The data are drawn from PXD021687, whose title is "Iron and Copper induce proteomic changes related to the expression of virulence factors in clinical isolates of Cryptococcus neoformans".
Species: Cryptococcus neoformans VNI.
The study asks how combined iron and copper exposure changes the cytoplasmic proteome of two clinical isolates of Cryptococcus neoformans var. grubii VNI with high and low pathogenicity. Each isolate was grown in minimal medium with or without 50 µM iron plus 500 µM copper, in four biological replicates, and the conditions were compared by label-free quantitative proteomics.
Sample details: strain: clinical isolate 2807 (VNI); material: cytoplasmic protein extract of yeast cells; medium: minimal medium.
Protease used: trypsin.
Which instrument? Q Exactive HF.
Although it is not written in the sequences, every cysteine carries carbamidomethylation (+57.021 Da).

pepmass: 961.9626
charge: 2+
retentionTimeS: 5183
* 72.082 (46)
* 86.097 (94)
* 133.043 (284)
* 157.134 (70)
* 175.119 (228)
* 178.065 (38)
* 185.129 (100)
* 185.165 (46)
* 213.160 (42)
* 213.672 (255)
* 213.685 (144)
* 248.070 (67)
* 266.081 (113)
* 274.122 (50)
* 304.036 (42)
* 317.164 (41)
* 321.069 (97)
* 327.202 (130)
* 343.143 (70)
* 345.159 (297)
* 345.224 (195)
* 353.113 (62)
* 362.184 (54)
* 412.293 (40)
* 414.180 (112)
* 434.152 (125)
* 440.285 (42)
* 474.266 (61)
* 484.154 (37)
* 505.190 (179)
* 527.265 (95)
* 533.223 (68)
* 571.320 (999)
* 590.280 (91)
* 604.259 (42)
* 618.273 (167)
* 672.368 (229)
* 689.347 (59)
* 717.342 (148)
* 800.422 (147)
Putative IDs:
- ALCCLVENYQTPEGLR [very strong, 99%]
Modified residues: only the fixed ones
Molecular formula: C81H131N23O27S2
Calculated monoisotopic mass: 1921.9026 Da
Error: +4.2 ppm
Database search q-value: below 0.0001
From protein: serine--tRNA ligase (CNAG_01435, J9VKD0)
Taxon: Cryptococcus neoformans
Marked peaks: {"175.12": "y1", "345.22": "y3", "474.27": "y4", "571.32": "y5", "672.37": "y6", "800.42": "y7", "185.13": "b2", "345.16": "b3", "505.19": "b4", "618.27": "b5", "717.34": "b6", "157.13": "a2", "317.16": "a3", "590.28": "a5", "689.35": "a6", "185.17": "int. LV-CO", "213.16": "int. LV", "274.12": "int. LC", "321.07": "int. CC", "434.15": "int. LCC", "533.22": "int. CCLV", "72.08": "V immonium", "86.10": "L/I immonium", "133.04": "C(cam) immonium"}